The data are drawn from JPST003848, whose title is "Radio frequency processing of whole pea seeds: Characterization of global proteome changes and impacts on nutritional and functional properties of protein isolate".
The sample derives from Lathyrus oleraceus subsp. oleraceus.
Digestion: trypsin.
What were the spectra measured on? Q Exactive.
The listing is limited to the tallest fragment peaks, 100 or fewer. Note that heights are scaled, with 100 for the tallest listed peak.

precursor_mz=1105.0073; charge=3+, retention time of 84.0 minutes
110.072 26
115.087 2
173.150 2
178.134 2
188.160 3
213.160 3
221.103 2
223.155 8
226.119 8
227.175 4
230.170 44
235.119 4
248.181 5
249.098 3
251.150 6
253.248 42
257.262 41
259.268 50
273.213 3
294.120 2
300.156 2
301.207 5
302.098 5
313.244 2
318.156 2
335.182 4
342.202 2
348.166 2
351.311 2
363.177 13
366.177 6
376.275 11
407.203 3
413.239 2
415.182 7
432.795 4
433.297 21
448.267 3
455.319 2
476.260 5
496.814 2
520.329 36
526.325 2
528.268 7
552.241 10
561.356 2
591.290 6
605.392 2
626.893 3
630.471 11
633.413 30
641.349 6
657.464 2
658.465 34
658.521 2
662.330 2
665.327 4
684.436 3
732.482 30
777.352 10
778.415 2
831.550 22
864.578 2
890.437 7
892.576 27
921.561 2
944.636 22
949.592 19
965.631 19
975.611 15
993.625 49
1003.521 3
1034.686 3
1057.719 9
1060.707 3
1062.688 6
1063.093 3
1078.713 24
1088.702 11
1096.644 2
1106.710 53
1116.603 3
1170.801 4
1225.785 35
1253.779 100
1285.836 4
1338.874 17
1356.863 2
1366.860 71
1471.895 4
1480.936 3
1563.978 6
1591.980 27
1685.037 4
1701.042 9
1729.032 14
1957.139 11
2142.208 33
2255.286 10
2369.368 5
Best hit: (+229.16)-AK(+229.16)PHTIFLPQHIDADLILVVLSGK(+229.16)
Estimated confidence: near certain
Modifications: a TMT 6/10/11-plex tag on the N-terminus, a TMT 6/10/11-plex tag on K2 and a TMT 6/10/11-plex tag on K24
Calculated mass: 3311.9942 Da
Error: +1.8 ppm
Explained intensity: 73%
Backbone bonds with an ion: 21 of 23
Observed mass: 3312.000 Da
Residues the ladder does not order: P3-H4, P9-Q10
Ion assignments:
m/z 376.275: y1
m/z 433.297: y2
m/z 520.329: y3
m/z 633.413: y4
m/z 732.482: y5
m/z 831.550: y6
m/z 944.636: y7
m/z 1057.719: y8
m/z 1170.801: y9
m/z 1285.836: y10
m/z 1356.863: y11
m/z 1471.895: y12
m/z 301.207: b1
m/z 658.465: b2
m/z 892.576: b4
m/z 993.625: b5
m/z 1106.710: b6
m/z 1253.779: b7
m/z 1366.860: b8
m/z 1591.980: b10
m/z 1729.032: b11
m/z 921.561: b12^2
m/z 1957.139: b13
m/z 2369.368: b17
m/z 975.611: b5-H2O
m/z 1088.702: b6-H2O
m/z 1063.093: b15-H2O^2
m/z 273.213: a1
m/z 630.471: a2
m/z 864.578: a4
m/z 965.631: a5
m/z 1078.713: a6
m/z 1225.785: a7
m/z 1338.874: a8
m/z 1563.978: a10
m/z 1701.042: a11
m/z 213.160: int LV
m/z 223.155: int HI-CO
m/z 226.119: int PQ
m/z 227.175: int LI
m/z 235.119: int PH
m/z 251.150: int HI
m/z 300.156: int IDA
m/z 302.098: int DAD
m/z 342.202: int DLI
m/z 363.177: int PQH
m/z 366.177: int HID
m/z 413.239: int ADLI
m/z 415.182: int IDAD
m/z 455.319: int K(+229.16)P
m/z 476.260: int LPQH
m/z 591.290: int PQHID
m/z 662.330: int PQHIDA
m/z 110.072: imm. H
m/z 230.170: cleaved tag